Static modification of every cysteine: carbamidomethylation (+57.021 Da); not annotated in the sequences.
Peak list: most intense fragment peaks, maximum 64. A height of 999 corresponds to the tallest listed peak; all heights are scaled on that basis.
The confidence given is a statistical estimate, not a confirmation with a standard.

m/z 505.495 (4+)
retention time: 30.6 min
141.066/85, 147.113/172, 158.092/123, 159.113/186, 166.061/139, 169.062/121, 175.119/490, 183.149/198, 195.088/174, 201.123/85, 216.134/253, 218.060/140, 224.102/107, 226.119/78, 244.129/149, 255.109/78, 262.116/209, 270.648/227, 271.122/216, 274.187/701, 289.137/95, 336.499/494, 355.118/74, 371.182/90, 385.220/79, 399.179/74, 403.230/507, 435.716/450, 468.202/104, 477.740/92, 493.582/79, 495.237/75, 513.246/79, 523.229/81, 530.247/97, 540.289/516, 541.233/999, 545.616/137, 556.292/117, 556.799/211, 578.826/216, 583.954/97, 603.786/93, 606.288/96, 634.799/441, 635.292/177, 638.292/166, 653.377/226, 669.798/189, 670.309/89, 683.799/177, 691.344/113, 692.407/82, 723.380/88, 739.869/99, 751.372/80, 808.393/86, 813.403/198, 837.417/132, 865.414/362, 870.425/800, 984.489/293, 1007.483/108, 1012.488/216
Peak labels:
141.066 → a2
158.092 → y1-NH3
169.062 → b2
175.119 → y1
195.088 → int. HG
218.060 → int. GC
262.116 → b5-H2O^2
270.648 → y4^2
271.122 → b5^2
274.187 → y2
336.499 → y8^3
355.118 → int. HGC
385.220 → y3-H2O
399.179 → int. GGFH
403.230 → y3
435.716 → y7^2
468.202 → int. HGCI
477.740 → y17^4
493.582 → y13^3
495.237 → y8-H2O^2
523.229 → b5-H2O
540.289 → y4
541.233 → b5
545.616 → y14^3
583.954 → y15^3
603.786 → b12^2
606.288 → y10^2
634.799 → y11^2
638.292 → b6
653.377 → y5
683.799 → b13^2
691.344 → y12^2
723.380 → a7
739.869 → y13^2
751.372 → b7
808.393 → b8
813.403 → y6
837.417 → a9
865.414 → b9
870.425 → y7
984.489 → a10
1007.483 → y8
1012.488 → b10
Ranking:
#1 [Gln->pyro-Glu]-QGTDRPLGGFHGCIHEVR (near certain, 99%)
Monoisotopic mass: 2017.9541 Da; Share of listed intensity explained: 78%; Bonds covered: 17 of 17; Protein match: Slit homolog 3 protein (SLIT3, O75094); Location: 1293-1310; Organism: Homo sapiens; Order taken from the database: none

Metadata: The analysed material came from Homo sapiens. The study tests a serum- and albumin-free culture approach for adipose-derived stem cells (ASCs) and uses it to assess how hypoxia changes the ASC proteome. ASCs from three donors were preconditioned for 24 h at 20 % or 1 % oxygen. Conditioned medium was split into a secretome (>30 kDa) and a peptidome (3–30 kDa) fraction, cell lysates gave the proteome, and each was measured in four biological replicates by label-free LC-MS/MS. Experimental condition: strain: primary adipose-derived stem cells; medium: StemPro E8 serum- and albumin-free medium; time: 24 h preconditioning; method: nanoUPLC C18 reversed phase, Q Exactive Plus, positive mode, label-free. Cleavage enzyme: trypsin. Peptide fragmentation: HCD.